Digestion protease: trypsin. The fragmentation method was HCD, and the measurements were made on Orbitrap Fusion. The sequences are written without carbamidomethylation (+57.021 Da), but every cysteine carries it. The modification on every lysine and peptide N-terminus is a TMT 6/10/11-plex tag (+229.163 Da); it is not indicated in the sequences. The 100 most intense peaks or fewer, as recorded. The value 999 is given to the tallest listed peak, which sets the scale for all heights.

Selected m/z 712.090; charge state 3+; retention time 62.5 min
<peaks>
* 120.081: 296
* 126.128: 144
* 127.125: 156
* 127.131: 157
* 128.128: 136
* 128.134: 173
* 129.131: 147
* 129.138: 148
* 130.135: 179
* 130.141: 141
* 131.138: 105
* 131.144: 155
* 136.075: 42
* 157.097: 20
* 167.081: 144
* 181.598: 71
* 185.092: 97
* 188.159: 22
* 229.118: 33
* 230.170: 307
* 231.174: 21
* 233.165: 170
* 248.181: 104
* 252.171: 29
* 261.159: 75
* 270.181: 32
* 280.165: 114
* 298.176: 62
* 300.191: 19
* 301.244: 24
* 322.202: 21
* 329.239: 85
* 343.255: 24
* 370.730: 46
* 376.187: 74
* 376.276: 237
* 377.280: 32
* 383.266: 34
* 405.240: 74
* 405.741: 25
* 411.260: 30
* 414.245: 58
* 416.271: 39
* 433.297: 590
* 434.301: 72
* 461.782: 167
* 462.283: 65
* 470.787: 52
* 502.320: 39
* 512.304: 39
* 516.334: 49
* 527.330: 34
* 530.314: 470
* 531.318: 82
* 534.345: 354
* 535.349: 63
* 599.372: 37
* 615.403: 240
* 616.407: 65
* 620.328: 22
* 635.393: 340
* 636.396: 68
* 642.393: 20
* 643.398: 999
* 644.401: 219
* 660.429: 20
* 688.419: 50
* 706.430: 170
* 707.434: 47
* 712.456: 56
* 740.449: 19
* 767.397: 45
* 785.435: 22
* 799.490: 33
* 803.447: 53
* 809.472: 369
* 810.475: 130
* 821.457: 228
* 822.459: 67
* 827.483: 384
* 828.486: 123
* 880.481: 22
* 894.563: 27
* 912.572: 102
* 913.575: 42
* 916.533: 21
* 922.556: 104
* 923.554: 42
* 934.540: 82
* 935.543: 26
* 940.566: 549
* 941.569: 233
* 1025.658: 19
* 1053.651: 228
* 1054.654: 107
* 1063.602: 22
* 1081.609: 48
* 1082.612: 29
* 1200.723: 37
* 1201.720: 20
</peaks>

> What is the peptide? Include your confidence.
1. VSNIPSLIFLDATTGK | 99%

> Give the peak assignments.
ion	m/z
b4	643.40
y2	433.30
b7	940.57
b3	530.31
b6	827.48
b6-H2O	809.47
y3	534.35
y4	635.39
intact tag	230.17
immonium F	120.08
a4	615.40
y1	376.28
b7 13C	941.57
b8	1053.65
y6	821.46
b4 13C	644.40
reporter	130.14
reporter	128.13
IF-CO internal	233.17
y5	706.43
reporter	127.13
reporter	127.13
reporter	131.14
reporter	129.14
reporter	129.13
reporter	126.13
PS-H2O internal	167.08
reporter	130.14
reporter	128.13
b6-H2O 13C	810.48
b6 13C	828.49
IPS-H2O internal	280.17
b8 13C	1054.65
reporter	131.14
b7-H2O	922.56
a7	912.57
PS internal	185.09
b1	329.24
y7	934.54
b3 13C	531.32
IF internal	261.16
FLD internal	376.19
y2 13C	434.30
y4 13C	636.40
y6 13C	822.46
a4 13C	616.41
y3 13C	535.35
IPS internal	298.18
a5	712.46
y6-H2O	803.45
y5-H2O	688.42
y3-H2O	516.33
y8	1081.61
y5 13C	707.43
b7-H2O 13C	923.55
a7 13C	913.58
b3-H2O	512.30
b2	416.27
a3	502.32
b9	1200.72
a6	799.49
LD internal	229.12
y1 13C	377.28
IPSL internal	411.26
y8 13C	1082.61
y7 13C	935.54
a1	301.24
y8-H2O	1063.60
intact tag 13C	231.17
y7-H2O	916.53
b9 13C	1201.72
PS-CO internal	157.10
a8	1025.66
b5	740.45

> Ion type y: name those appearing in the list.
y1, y2, y3, y4, y5, y6, y7 and y8.

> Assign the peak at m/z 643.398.
The ion at m/z 643.398 is b4, corresponding to the first 4 residues (VSNI), charge 1+.

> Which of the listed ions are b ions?
b1, b2, b3, b4, b5, b6, b7, b8 and b9.

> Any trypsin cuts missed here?
Missed sites: 0.